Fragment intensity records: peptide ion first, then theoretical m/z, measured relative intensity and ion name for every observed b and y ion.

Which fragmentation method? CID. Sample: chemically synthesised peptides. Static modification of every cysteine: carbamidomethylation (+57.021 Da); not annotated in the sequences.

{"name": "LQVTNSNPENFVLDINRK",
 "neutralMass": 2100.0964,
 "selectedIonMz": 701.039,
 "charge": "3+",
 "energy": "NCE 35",
 "msms": [[209.132,1,"y3^2"],[242.150,90,"b2"],[265.674,3,"y4^2"],[303.214,1,"y2"],[323.188,2,"y5^2"],[341.218,34,"b3"],[379.730,1,"y6^2"],[417.257,2,"y3"],[429.264,1,"y7^2"],[442.266,9,"b4"],[502.798,1,"y8^2"],[530.341,12,"y4"],[556.309,11,"b5"],[559.819,5,"y9^2"],[624.341,2,"y10^2"],[643.341,10,"b6"],[645.368,7,"y5"],[672.867,62,"y11^2"],[729.889,50,"y12^2"],[757.384,6,"b7"],[758.452,10,"y6"],[773.405,87,"y13^2"],[830.426,117,"y14^2"],[854.437,1,"b8"],[857.520,3,"y7"],[930.484,1000,"y16^2"],[978.003,4,"b17^2"],[983.479,2,"b9"],[1004.589,1,"y8"],[1097.522,1,"b10"],[1244.591,2,"b11"],[1247.674,1,"y10"],[1458.770,1,"y12"],[1571.770,1,"b14"]]}

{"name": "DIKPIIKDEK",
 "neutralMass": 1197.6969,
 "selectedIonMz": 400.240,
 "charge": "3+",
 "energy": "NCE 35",
 "msms": [[147.113,32,"y1"],[196.095,3,"y3^2"],[229.118,51,"b2"],[260.142,26,"y4^2"],[276.155,542,"y2"],[284.179,2,"b5^2"],[316.684,16,"y5^2"],[357.213,16,"b3"],[373.226,7,"y6^2"],[391.182,57,"y3"],[404.768,118,"b7^2"],[421.753,99,"y7^2"],[454.266,57,"b4"],[462.282,1000,"b8^2"],[485.800,222,"y8^2"],[519.277,40,"y4"],[526.803,59,"b9^2"],[542.342,16,"y9^2"],[567.350,123,"b5"],[632.361,17,"y5"],[680.434,52,"b6"],[745.445,1,"y6"],[808.529,5,"b7"],[842.498,17,"y7"]]}

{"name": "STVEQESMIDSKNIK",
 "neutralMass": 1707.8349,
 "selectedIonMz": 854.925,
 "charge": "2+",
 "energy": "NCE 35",
 "msms": [[260.197,23,"y2"],[288.155,25,"b3"],[374.240,160,"y3"],[409.243,10,"y7^2"],[417.198,97,"b4"],[502.335,73,"y4"],[518.279,30,"y9^2"],[545.257,64,"b5"],[582.800,14,"y10^2"],[589.367,704,"y5"],[646.829,119,"y11^2"],[668.308,43,"b12^2"],[674.299,124,"b6"],[704.394,777,"y6"],[711.351,422,"y12^2"],[725.330,137,"b13^2"],[760.885,620,"y13^2"],[761.331,620,"b7"],[781.872,96,"b14^2"],[811.409,168,"y14^2"],[817.478,598,"y7"],[892.372,116,"b8"],[948.518,368,"y8"],[1005.456,174,"b9"],[1035.550,1000,"y9"],[1120.483,161,"b10"],[1164.593,610,"y10"],[1207.515,39,"b11"],[1292.651,335,"y11"],[1335.610,63,"b12"],[1421.694,193,"y12"],[1449.653,138,"b13"],[1520.762,30,"y13"],[1562.737,232,"b14"]]}

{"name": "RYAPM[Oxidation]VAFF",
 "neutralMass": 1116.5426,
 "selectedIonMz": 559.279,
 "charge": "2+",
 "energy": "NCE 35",
 "msms": [[166.086,26,"y1"],[313.155,207,"y2"],[318.152,7,"b5^2"],[320.172,5,"b2"],[367.686,32,"b6^2"],[384.192,31,"y3"],[391.209,58,"b3"],[403.205,249,"b7^2"],[476.739,1000,"b8^2"],[483.260,20,"y4"],[488.262,1,"b4"],[630.296,2,"y5"],[635.297,30,"b5"],[727.348,54,"y6"],[734.365,77,"b6"],[798.385,4,"y7"],[805.403,364,"b7"],[952.471,147,"b8"],[961.449,1,"y8"]]}

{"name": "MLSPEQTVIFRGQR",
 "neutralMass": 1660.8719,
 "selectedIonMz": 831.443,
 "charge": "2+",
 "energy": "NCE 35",
 "msms": [[245.132,35,"b2"],[303.178,13,"y2"],[332.164,47,"b3"],[360.199,198,"y3"],[429.217,15,"b4"],[438.264,82,"y7^2"],[488.788,35,"y8^2"],[516.300,45,"y4"],[552.817,937,"y9^2"],[558.259,33,"b5"],[617.339,55,"y10^2"],[663.369,79,"y5"],[665.865,1000,"y11^2"],[680.358,21,"b12^2"],[686.318,65,"b6"],[709.381,595,"y12^2"],[744.387,51,"b13^2"],[765.923,318,"y13^2"],[776.453,150,"y6"],[787.365,224,"b7"],[875.521,52,"y7"],[886.434,37,"b8"],[976.569,52,"y8"],[999.518,23,"b9"],[1104.627,80,"y9"],[1146.586,30,"b10"],[1233.670,27,"y10"],[1302.688,169,"b11"],[1330.723,65,"y11"],[1359.709,66,"b12"],[1417.755,57,"y12"],[1487.767,351,"b13"],[1530.839,3,"y13"]]}

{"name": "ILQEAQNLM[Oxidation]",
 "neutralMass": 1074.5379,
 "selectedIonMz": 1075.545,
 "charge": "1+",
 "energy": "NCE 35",
 "msms": [[355.234,9,"b3"],[393.180,11,"y3"],[484.277,20,"b4"],[521.239,86,"y4"],[555.314,77,"b5"],[592.276,79,"y5"],[683.372,146,"b6"],[721.319,55,"y6"],[797.415,219,"b7"],[849.377,121,"y7"],[910.499,1000,"b8"],[962.461,11,"y8"]]}

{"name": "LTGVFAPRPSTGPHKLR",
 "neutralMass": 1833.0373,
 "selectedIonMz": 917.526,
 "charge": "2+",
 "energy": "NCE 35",
 "msms": [[272.160,13,"b3"],[288.203,28,"y2"],[371.229,37,"b4"],[416.298,45,"y3"],[448.259,28,"y8^2"],[470.274,7,"b9^2"],[496.785,56,"y9^2"],[518.297,37,"b5"],[553.357,23,"y4"],[564.314,2,"b11^2"],[574.836,9,"y10^2"],[589.334,71,"b6"],[592.825,9,"b12^2"],[623.362,163,"y11^2"],[641.351,29,"b13^2"],[650.410,180,"y5"],[658.881,112,"y12^2"],[686.387,19,"b7"],[707.431,168,"y6"],[709.881,86,"b14^2"],[732.415,111,"y13^2"],[773.928,716,"b15^2"],[781.949,42,"y14^2"],[808.479,147,"y7"],[810.460,62,"y15^2"],[830.470,476,"b16^2"],[842.488,323,"b8"],[895.511,1000,"y8"],[939.541,13,"b9"],[992.564,760,"y9"],[1026.573,59,"b10"],[1127.621,70,"b11"],[1148.665,10,"y10"],[1184.642,142,"b12"],[1245.717,44,"y11"],[1281.695,32,"b13"],[1316.755,11,"y12"],[1418.754,149,"b14"],[1463.823,10,"y13"],[1546.849,67,"b15"],[1562.891,6,"y14"],[1619.913,3,"y15"],[1659.933,307,"b16"]]}

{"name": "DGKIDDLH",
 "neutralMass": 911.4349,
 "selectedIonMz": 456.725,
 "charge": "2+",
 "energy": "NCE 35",
 "msms": [[156.077,906,"y1"],[173.056,182,"b2"],[250.111,24,"y4^2"],[265.134,35,"b5^2"],[269.161,756,"y2"],[301.151,127,"b3"],[322.648,31,"b6^2"],[370.701,233,"y6^2"],[379.190,173,"b7^2"],[384.188,171,"y3"],[399.211,974,"y7^2"],[414.235,302,"b4"],[499.215,203,"y4"],[529.262,292,"b5"],[612.299,285,"y5"],[644.289,1000,"b6"],[740.394,38,"y6"],[757.373,448,"b7"],[797.415,47,"y7"]]}